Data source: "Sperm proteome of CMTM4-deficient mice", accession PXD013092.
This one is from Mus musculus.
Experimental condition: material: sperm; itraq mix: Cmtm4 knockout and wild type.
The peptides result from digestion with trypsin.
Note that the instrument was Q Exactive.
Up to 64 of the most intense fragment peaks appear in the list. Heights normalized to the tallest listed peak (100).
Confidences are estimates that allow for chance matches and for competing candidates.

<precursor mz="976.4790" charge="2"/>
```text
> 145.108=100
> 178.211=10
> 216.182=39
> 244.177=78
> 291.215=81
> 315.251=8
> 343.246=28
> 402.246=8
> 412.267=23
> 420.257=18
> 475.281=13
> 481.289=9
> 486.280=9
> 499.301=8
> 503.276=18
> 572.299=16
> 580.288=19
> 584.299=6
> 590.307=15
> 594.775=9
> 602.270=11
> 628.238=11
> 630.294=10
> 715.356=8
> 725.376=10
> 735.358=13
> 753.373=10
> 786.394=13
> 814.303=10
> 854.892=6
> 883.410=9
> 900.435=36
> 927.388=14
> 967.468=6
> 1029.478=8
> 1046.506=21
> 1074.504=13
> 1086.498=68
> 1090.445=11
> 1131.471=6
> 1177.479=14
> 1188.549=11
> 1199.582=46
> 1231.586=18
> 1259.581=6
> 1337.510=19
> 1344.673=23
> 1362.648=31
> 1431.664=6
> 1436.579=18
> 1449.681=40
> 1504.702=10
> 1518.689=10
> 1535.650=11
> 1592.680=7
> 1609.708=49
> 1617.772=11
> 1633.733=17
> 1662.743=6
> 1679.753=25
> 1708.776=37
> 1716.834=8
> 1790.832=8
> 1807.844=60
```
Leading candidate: (+144.10)-VVC(+57.02)SYLGENALC(+57.02)EK(+144.10) plus a sodium ion in place of a proton (+21.982 Da), site not determined (90%)
Peak annotations:
```text
> 145.108=100 (whole tag)
> 178.211=10 (unassigned)
> 216.182=39 (a1)
> 244.177=78 (b1)
> 291.215=81 (y1)
> 315.251=8 (a2)
> 343.246=28 (b2)
> 402.246=8 (y2-H2O)
> 412.267=23 (unassigned)
> 420.257=18 (y2)
> 475.281=13 (a3)
> 481.289=9 (unassigned)
> 486.280=9 (unassigned)
> 499.301=8 (unassigned)
> 503.276=18 (b3)
> 572.299=16 (b4-H2O)
> 580.288=19 (y3)
> 584.299=6 (unassigned)
> 590.307=15 (b4)
> 594.775=9 (unassigned)
> 602.270=11 (unassigned)
> 628.238=11 (unassigned)
> 630.294=10 (unassigned)
> 715.356=8 (unassigned)
> 725.376=10 (a5)
> 735.358=13 (b5-H2O)
> 753.373=10 (b5)
> 786.394=13 (unassigned)
> 814.303=10 (unassigned)
> 854.892=6 (y13++)
> 883.410=9 (unassigned)
> 900.435=36 (unassigned)
> 927.388=14 (unassigned)
> 967.468=6 (precursor-H2O++)
> 1029.478=8 (y7)
> 1046.506=21 (a8)
> 1074.504=13 (b8)
> 1086.498=68 (y8)
> 1090.445=11 (unassigned)
> 1131.471=6 (unassigned)
> 1177.479=14 (unassigned)
> 1188.549=11 (b9)
> 1199.582=46 (y9)
> 1231.586=18 (a10)
> 1259.581=6 (b10)
> 1337.510=19 (unassigned)
> 1344.673=23 (unassigned)
> 1362.648=31 (y10)
> 1431.664=6 (y11-H2O)
> 1436.579=18 (unassigned)
> 1449.681=40 (y11)
> 1504.702=10 (unassigned)
> 1518.689=10 (unassigned)
> 1535.650=11 (unassigned)
> 1592.680=7 (y12-NH3)
> 1609.708=49 (y12)
> 1617.772=11 (unassigned)
> 1633.733=17 (unassigned)
> 1662.743=6 (unassigned)
> 1679.753=25 (unassigned)
> 1708.776=37 (y13)
> 1716.834=8 (unassigned)
> 1790.832=8 (unassigned)
> 1807.844=60 (unassigned)
```